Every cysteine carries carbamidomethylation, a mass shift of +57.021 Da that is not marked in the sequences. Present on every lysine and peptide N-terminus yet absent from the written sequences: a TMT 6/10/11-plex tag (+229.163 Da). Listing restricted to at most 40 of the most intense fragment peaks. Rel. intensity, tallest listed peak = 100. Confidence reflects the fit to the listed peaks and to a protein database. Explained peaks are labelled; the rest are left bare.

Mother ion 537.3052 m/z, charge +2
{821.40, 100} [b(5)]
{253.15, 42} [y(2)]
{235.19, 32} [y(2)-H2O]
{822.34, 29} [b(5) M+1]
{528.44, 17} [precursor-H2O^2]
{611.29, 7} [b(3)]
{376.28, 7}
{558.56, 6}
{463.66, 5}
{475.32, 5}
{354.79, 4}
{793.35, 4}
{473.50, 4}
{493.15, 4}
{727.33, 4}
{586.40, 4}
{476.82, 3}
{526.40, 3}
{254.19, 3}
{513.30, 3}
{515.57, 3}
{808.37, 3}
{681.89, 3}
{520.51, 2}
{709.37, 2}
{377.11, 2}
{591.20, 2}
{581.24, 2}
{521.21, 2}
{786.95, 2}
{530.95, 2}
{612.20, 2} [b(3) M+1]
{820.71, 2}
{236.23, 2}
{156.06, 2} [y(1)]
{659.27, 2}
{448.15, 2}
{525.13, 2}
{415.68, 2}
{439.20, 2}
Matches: {"FAYPIPH": "strong, 95%"}
Mods: only the fixed ones
Molecular formula: C51[13C]4H77N10[15N]O11
Theoretical neutral mass: 1072.5909 Da
Precursor error: +4.6 ppm
Explained intensity: 70%
Cleavages seen: 3 of 6
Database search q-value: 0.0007
From protein: Peripheral plasma membrane protein CASK (CASK, O14936)
Residues the ladder does not order: F1-Y3, P4-I5

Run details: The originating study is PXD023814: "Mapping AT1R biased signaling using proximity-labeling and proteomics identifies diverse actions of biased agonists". The sample was taken from Homo sapiens. The digest was prepared with trypsin. For these spectra the fragmentation method was CID. Fragment tolerance: 0.5 m/z.